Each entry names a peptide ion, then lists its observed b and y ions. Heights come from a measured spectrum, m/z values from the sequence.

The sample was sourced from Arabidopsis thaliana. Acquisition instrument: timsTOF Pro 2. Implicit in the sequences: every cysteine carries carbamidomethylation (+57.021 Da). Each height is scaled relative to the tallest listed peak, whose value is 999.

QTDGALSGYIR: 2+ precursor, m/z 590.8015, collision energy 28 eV
x=288.203 rel=728 assignment=y2
x=451.266 rel=999 assignment=y3
x=508.288 rel=711 assignment=y4
x=595.320 rel=660 assignment=y5
x=708.404 rel=626 assignment=y6
x=779.441 rel=719 assignment=y7
x=836.462 rel=610 assignment=y8
x=951.489 rel=711 assignment=y9
x=1052.537 rel=703 assignment=y10

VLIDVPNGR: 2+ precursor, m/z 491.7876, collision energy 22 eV
x=441.271 rel=733 assignment=b4
x=443.236 rel=566 assignment=y4
x=542.305 rel=899 assignment=y5
x=657.331 rel=733 assignment=y6
x=770.416 rel=999 assignment=y7
x=883.500 rel=674 assignment=y8

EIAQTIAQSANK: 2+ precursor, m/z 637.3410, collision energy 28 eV
x=243.134 rel=511 assignment=b2
x=261.156 rel=674 assignment=y2
x=314.171 rel=960 assignment=b3
x=332.193 rel=681 assignment=y3
x=442.230 rel=790 assignment=b4
x=543.277 rel=263 assignment=b5
x=547.283 rel=999 assignment=y5
x=618.321 rel=960 assignment=y6
x=656.361 rel=434 assignment=b6
x=731.405 rel=465 assignment=y7
x=832.452 rel=720 assignment=y8
x=855.457 rel=542 assignment=b8
x=942.489 rel=573 assignment=b9
x=960.511 rel=596 assignment=y9
x=1013.526 rel=558 assignment=b10
x=1031.548 rel=883 assignment=y10

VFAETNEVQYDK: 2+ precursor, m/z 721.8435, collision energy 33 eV
x=247.144 rel=923 assignment=b2
x=262.140 rel=802 assignment=y2
x=447.224 rel=719 assignment=b4
x=548.271 rel=568 assignment=b5
x=553.262 rel=946 assignment=y4
x=781.373 rel=189 assignment=y6
x=791.357 rel=394 assignment=b7
x=895.416 rel=999 assignment=y7
x=996.463 rel=598 assignment=y8
x=1125.506 rel=620 assignment=y9
x=1196.543 rel=590 assignment=y10

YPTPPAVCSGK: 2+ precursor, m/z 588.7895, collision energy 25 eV
x=362.171 rel=767 assignment=b3
x=451.197 rel=999 assignment=y4
x=718.355 rel=807 assignment=y7
x=815.408 rel=555 assignment=y8
x=916.456 rel=747 assignment=y9
x=1013.508 rel=313 assignment=y10
x=1030.466 rel=363 assignment=b10

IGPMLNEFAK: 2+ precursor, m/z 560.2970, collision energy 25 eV
x=494.261 rel=815 assignment=y4
x=608.304 rel=999 assignment=y5
x=721.388 rel=876 assignment=y6
x=755.376 rel=237 assignment=b7
x=852.428 rel=824 assignment=y7
x=949.481 rel=359 assignment=y8
x=1006.503 rel=543 assignment=y9

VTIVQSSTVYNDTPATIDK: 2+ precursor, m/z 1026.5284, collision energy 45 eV
x=413.276 rel=911 assignment=b4
x=541.334 rel=999 assignment=b5
x=628.366 rel=588 assignment=b6
x=644.361 rel=702 assignment=y6
x=745.409 rel=335 assignment=y7
x=816.446 rel=303 assignment=b8
x=860.436 rel=63 assignment=y8
x=915.515 rel=487 assignment=b9
x=974.479 rel=525 assignment=y9
x=1078.578 rel=259 assignment=b10
x=1137.542 rel=316 assignment=y10
x=1337.658 rel=651 assignment=y12
x=1424.690 rel=398 assignment=y13
x=1511.722 rel=221 assignment=y14
x=1576.785 rel=221 assignment=b15
x=1639.781 rel=285 assignment=y15

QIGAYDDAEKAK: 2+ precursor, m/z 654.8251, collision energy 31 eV
x=299.171 rel=999 assignment=b3
x=346.245 rel=384 assignment=y3
x=370.208 rel=396 assignment=b4
x=475.287 rel=396 assignment=y4
x=546.325 rel=594 assignment=y5
x=661.352 rel=329 assignment=y6
x=776.378 rel=388 assignment=y7
x=939.442 rel=240 assignment=y8
x=1010.479 rel=164 assignment=y9
x=1067.500 rel=485 assignment=y10

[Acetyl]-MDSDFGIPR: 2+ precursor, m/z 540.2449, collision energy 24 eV
x=385.256 rel=999 assignment=y3
x=442.277 rel=559 assignment=y4
x=491.144 rel=787 assignment=b4
x=589.346 rel=519 assignment=y5
x=638.213 rel=488 assignment=b5
x=695.234 rel=928 assignment=b6
x=704.373 rel=755 assignment=y6
x=791.405 rel=260 assignment=y7
x=906.432 rel=598 assignment=y8

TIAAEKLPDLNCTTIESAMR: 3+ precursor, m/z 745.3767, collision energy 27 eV
x=464.229 rel=670 assignment=y4
x=583.824 rel=653 assignment=b11++
x=593.271 rel=999 assignment=y5
x=648.308 rel=681 assignment=y11++
x=706.355 rel=399 assignment=y6
x=807.403 rel=589 assignment=y7
x=810.890 rel=739 assignment=y14++
x=908.451 rel=606 assignment=y8
x=939.458 rel=733 assignment=y16++
x=939.515 rel=450 assignment=b9
x=974.977 rel=352 assignment=y17++
x=1010.496 rel=987 assignment=y18++
x=1068.481 rel=693 assignment=y9
x=1166.642 rel=468 assignment=b11
x=1182.524 rel=514 assignment=y10

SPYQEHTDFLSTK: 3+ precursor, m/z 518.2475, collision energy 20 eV
x=371.661 rel=702 assignment=b6++
x=603.293 rel=919 assignment=y10++
x=684.825 rel=999 assignment=y11++
x=703.815 rel=984 assignment=b12++
x=710.372 rel=594 assignment=y6
x=733.352 rel=941 assignment=y12++
x=811.420 rel=934 assignment=y7
x=948.479 rel=825 assignment=y8

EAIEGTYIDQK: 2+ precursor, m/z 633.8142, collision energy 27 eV
x=314.171 rel=999 assignment=b3
x=390.198 rel=737 assignment=y3
x=500.235 rel=579 assignment=b5
x=503.282 rel=868 assignment=y4
x=601.283 rel=441 assignment=b6
x=666.346 rel=682 assignment=y5
x=767.393 rel=523 assignment=y6
x=824.415 rel=723 assignment=y7
x=953.457 rel=655 assignment=y8
x=992.457 rel=186 assignment=b9
x=1066.542 rel=586 assignment=y9
x=1137.579 rel=655 assignment=y10

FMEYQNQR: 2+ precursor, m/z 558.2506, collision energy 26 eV
x=408.159 rel=999 assignment=b3
x=417.220 rel=596 assignment=y3
x=545.279 rel=800 assignment=y4
x=699.281 rel=608 assignment=b5
x=708.342 rel=627 assignment=y5
x=837.385 rel=583 assignment=y6
x=968.425 rel=428 assignment=y7